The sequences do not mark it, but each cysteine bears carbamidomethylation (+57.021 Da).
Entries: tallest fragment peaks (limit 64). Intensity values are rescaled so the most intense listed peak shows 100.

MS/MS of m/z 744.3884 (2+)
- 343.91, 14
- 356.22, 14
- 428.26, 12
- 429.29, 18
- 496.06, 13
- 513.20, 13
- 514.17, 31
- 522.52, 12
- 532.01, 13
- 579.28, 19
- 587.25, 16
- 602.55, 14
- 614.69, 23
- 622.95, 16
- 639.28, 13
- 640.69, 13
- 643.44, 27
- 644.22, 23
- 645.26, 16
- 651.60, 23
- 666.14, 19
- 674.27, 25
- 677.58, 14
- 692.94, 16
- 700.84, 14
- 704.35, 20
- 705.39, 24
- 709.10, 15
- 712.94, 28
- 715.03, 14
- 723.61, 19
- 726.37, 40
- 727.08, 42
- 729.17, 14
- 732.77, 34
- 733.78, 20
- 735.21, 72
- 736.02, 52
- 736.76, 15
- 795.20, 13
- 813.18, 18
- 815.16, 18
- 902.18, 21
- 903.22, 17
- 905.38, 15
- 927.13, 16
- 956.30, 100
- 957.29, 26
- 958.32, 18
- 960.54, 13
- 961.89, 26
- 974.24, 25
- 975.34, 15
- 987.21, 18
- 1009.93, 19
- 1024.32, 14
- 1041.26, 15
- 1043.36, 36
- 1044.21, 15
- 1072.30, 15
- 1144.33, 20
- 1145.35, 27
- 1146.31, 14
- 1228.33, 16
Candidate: DEVTSPAGTTIAGLR
Confidence: 0.90
Runners-up: none in contention
Chemical formula: C62H106N18O24; Calculated monoisotopic mass: 1486.7627 Da; Error: -0.3 ppm; Protein's organism: Ceratopteris richardii; Neutral mass: 1486.762 Da
Marked peaks:
b3 343.91
b5-H2O 514.17
b5 532.01
precursor-H2O++ 735.21
y10 956.30
y10 M+1 957.29
y11 1043.36
y11 M+1 1044.21
b11 1072.30
y12 1144.33

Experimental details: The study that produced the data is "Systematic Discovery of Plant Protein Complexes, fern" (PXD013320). The origin of the sample is Ceratopteris richardii. Digestion protease: trypsin. The mass spectrometer used for acquisition was Orbitrap Fusion. Fragments were measured at unit resolution, so match them within 0.5 m/z.